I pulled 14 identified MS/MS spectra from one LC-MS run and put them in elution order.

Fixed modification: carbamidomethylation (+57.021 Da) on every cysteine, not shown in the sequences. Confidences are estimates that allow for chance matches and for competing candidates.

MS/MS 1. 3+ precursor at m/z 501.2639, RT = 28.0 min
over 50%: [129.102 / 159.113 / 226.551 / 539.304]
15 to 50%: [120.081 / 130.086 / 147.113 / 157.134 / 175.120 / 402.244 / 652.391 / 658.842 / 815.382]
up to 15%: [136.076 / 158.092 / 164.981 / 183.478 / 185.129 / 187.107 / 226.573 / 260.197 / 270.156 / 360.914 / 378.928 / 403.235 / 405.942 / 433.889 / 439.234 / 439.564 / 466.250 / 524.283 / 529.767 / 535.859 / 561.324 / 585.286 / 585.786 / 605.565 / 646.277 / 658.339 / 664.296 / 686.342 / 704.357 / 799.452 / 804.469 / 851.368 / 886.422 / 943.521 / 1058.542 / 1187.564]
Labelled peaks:
mz,ion
120.081,immonium F
158.092,y1-NH3+
159.113,a2+
175.120,y1+
187.107,b2+
270.156,y4++
402.244,y3+
529.767,y9++
539.304,y4+
585.286,y10-H2O++
585.786,y10-NH3++
652.391,y5+
658.339,y11++
658.842,y11++ isotope
799.452,y6+
943.521,y8+
1058.542,y9+
1187.564,y10+
ID: SVKEDGSFIHNLR
Est. probability: 99%
Modifications: none; Formula: C65H104N20O21; Precursor neutral mass: 1500.770 Da

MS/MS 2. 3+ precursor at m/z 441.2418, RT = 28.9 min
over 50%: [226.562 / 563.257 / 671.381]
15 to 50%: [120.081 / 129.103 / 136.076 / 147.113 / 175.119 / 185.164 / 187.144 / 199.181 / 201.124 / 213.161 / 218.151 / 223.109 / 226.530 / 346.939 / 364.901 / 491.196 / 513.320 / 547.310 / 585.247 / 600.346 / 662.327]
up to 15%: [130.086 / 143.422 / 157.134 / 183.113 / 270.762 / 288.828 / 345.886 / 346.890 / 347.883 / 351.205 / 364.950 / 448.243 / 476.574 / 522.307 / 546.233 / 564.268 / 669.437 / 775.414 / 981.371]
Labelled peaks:
mz,ion
129.103,y1-H2O+
130.086,y1-NH3+
136.076,immonium Y
147.113,y1+
201.124,y2-NH3+
218.151,y2+
448.243,y4+
546.233,b4-NH3+
547.310,y5+
563.257,b4+
662.327,b5+
775.414,b6+
ID: QRYDVIVTEAK
Est. probability: 99%
Modifications: none; Formula: C58H96N16O19; Precursor neutral mass: 1320.704 Da

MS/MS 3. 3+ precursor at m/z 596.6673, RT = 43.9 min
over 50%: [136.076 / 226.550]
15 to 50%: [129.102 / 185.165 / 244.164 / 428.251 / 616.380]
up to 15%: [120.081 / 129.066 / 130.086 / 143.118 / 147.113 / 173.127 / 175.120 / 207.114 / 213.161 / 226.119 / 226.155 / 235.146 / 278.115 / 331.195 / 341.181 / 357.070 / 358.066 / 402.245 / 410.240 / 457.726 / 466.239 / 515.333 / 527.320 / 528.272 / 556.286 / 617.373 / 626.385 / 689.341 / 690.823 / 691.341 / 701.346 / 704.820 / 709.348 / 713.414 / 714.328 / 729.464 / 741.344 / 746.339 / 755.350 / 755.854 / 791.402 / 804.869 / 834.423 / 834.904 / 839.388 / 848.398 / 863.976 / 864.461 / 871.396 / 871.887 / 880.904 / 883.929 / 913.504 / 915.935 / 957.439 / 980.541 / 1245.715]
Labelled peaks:
mz,ion
120.081,immonium F
175.120,y1+
402.245,y4+
457.726,b8-NH3++
466.239,b8++
515.333,y5+
616.380,y6+
689.341,b6+
729.464,y7+
ID: GRVNFDKNQITLGGLR
Est. probability: 90%
Modifications: none; Formula: C77H130N26O23; Precursor neutral mass: 1786.980 Da

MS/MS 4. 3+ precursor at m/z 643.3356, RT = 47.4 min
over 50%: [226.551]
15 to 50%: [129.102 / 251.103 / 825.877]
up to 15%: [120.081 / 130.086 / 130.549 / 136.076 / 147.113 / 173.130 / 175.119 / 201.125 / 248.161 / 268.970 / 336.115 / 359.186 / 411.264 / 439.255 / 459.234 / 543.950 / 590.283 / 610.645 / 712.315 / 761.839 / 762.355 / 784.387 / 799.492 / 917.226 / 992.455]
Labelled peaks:
mz,ion
129.102,y1-H2O+
130.086,y1-NH3+
136.076,immonium Y
147.113,y1+
173.130,a2+
201.125,b2+
248.161,y2+
439.255,int. PVLE
784.387,b13++
799.492,y7+
992.455,b8+
ID: VTVHYNYDHPVLEITK
Est. probability: 90%
Modifications: none; Formula: C89H134N22O26; Precursor neutral mass: 1926.985 Da

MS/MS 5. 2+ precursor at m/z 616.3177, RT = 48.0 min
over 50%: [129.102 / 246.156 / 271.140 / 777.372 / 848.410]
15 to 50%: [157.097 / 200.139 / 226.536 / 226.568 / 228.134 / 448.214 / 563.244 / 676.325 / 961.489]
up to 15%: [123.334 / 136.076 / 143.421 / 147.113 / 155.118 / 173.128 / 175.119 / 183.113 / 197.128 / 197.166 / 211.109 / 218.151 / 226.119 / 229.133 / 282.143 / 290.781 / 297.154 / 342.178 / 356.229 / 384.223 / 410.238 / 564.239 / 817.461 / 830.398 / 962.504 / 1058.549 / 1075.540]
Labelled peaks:
mz,ion
129.102,a2+
157.097,b2+
175.119,y1+
200.139,int. NL-CO
228.134,int. NL
246.156,y2+
271.140,b3+
356.229,a4+
384.223,b4+
448.214,y4+
563.244,y5+
676.325,y6+
777.372,y7+
830.398,y8-H2O+
848.410,y8+
961.489,y9+
1075.540,y10+
ID: GVNLATLDSDAR
Est. probability: 99%
Modifications: none; Formula: C50H86N16O20; Precursor neutral mass: 1230.621 Da

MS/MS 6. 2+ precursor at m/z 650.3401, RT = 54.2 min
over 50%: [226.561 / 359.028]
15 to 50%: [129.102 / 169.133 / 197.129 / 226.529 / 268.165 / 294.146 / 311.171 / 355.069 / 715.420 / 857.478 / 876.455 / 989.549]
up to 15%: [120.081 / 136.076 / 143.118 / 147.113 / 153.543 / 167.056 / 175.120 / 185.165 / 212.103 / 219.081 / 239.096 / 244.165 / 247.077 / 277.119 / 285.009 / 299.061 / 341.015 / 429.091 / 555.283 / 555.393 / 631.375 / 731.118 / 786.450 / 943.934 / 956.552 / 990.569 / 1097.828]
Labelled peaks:
mz,ion
175.120,y1+
219.081,a2+
247.077,b2+
715.420,y7+
786.450,y8+
857.478,y9+
956.552,y10+
ID: DMPVAAPVSSGLR
Est. probability: 99%
Modifications: none; Formula: C55H94N16O18S; Precursor neutral mass: 1298.666 Da

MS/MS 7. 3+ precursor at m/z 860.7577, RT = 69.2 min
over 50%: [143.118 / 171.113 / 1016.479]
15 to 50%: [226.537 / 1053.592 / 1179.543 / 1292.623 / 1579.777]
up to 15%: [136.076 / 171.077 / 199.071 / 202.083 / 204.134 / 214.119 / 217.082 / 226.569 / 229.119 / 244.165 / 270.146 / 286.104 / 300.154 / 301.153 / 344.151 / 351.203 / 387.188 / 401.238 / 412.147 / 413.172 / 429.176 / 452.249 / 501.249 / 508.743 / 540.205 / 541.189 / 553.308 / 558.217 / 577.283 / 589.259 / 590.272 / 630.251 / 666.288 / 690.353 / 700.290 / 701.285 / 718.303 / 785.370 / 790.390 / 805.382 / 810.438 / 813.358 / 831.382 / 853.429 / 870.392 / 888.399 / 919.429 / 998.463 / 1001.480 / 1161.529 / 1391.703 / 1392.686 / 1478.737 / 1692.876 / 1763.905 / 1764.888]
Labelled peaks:
mz,ion
136.076,immonium Y
143.118,a2+
171.113,b2+
199.071,int. ES-H2O
202.083,int. SN
204.134,y2+
214.119,int. AAA
217.082,int. ES
229.119,int. VE
300.154,b3+
301.153,int. SAAA
351.203,y3+
387.188,b4+
401.238,int. ITSV
452.249,y4+
508.743,y9++
553.308,y5+
590.272,y10++
666.288,int. PNDHTT
690.353,y6+
790.390,y14++
805.382,y7+
870.392,b10-H2O+
888.399,b10+
919.429,y8+
998.463,y9-H2O+
1001.480,b11+
1016.479,y9+
1161.529,y10-H2O+
1179.543,y10+
1292.623,y11+
1391.703,y12+
1478.737,y13+
1579.777,y14+
1692.876,y15+
1763.905,y16+
ID: AVESSNSAAAITSVLYPNDHTTFGK
Est. probability: 99%
Modifications: none; Formula: C112H174N30O40; Precursor neutral mass: 2579.251 Da

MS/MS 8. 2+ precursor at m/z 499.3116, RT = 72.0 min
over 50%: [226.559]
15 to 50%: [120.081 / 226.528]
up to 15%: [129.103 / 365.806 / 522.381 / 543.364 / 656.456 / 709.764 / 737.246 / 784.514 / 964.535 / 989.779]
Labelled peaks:
mz,ion
543.364,y5+
656.456,y6+
784.514,y8+
ID: GGVGALAALIR
Est. probability: 90%
Modifications: none; Formula: C44H80N14O12; Precursor neutral mass: 996.609 Da

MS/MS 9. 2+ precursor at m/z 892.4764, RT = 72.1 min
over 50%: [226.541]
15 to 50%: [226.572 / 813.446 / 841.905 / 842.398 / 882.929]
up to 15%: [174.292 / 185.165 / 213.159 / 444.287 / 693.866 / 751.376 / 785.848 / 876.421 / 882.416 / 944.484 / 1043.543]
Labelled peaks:
mz,ion
444.287,y4+
813.446,y8+
944.484,y9+
1043.543,y10+
ID: LGVPCTIVMPNGTPSIK
Est. probability: 90%
Modifications: only the fixed ones; Formula: C78H134N20O23S2; Precursor neutral mass: 1782.938 Da

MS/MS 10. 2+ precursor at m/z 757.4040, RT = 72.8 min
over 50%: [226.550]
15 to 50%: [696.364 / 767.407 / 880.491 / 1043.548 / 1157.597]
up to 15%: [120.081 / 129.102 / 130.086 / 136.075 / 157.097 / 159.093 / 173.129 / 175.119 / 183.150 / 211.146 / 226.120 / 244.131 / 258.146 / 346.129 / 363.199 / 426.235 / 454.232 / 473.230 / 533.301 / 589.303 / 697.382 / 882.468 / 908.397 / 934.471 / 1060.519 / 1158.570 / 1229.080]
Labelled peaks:
mz,ion
129.102,a2+
136.075,immonium Y
157.097,b2+
175.119,y1+
226.120,b3-H2O+
244.131,b3+
258.146,int. GSL
363.199,y3+
454.232,b5-NH3+
533.301,y5+
696.364,y6+
767.407,y7+
880.491,y8+
1043.548,y9+
1157.597,y10+
ID: VGSLNYLAYGLSTR
Est. probability: 99%
Modifications: none; Formula: C68H108N18O21; Precursor neutral mass: 1512.793 Da

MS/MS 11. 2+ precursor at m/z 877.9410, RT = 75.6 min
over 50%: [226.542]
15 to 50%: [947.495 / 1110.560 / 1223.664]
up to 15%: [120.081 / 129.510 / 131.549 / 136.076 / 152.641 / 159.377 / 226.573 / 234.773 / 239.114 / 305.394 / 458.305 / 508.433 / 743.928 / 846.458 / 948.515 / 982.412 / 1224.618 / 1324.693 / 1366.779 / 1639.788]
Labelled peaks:
mz,ion
136.076,immonium Y
458.305,y4+
846.458,y7+
947.495,y8+
1110.560,y9+
1223.664,y10+
1324.693,y11+
ID: SSQQTLYTCLDLGLR
Est. probability: 90%
Modifications: only the fixed ones; Formula: C74H123N21O26S; Precursor neutral mass: 1753.867 Da

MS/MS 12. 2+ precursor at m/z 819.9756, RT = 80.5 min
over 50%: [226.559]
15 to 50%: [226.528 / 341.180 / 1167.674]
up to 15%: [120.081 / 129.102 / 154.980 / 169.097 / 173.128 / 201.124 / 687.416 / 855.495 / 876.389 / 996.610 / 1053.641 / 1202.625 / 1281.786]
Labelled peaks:
mz,ion
129.102,y1-H2O+
173.128,a2+
201.124,b2+
341.180,b4-H2O+
996.610,y9+
1053.641,y10+
1167.674,y11+
ID: TVSAINGPLVVLDNVK
Est. probability: 90%
Modifications: none; Formula: C73H127N19O23; Precursor neutral mass: 1637.937 Da

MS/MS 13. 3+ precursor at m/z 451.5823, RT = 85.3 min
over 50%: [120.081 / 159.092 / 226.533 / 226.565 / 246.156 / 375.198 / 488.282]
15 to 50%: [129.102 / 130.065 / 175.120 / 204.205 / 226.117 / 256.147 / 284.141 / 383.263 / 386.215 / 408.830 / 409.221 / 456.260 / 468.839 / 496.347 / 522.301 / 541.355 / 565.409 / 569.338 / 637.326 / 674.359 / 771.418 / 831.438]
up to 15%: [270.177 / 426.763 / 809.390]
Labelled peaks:
mz,ion
120.081,immonium F
175.120,y1+
409.221,y3+
456.260,b4+
522.301,y4+
569.338,b5+
637.326,y5+
831.438,b7+
ID: RDALLFDIFSR
Est. probability: 99%
Modifications: none; Formula: C62H97N17O17; Precursor neutral mass: 1351.725 Da
Probably mixed in: LKLILPWLEAR, 3+, precursor 451.29. Ions: y2+ 246.156, y3+ 375.198, y4+ 488.282, y5+ 674.359, y6+ 771.418

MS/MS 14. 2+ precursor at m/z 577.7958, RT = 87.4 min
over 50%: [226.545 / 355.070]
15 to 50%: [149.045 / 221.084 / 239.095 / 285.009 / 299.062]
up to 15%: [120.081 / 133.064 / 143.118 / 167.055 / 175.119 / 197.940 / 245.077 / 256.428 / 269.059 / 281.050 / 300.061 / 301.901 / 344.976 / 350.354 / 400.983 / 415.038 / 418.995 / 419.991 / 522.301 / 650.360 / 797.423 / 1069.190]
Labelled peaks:
mz,ion
120.081,immonium F
175.119,y1+
245.077,b2+
522.301,y4+
650.360,y5+
797.423,y6+
ID: EDLFQSFLR
Est. probability: 90%
Modifications: none; Formula: C53H79N13O16; Precursor neutral mass: 1153.577 Da

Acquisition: The sample is from Fomitopsis pinicola. Digestion: trypsin. MS used: Orbitrap Exploris 480.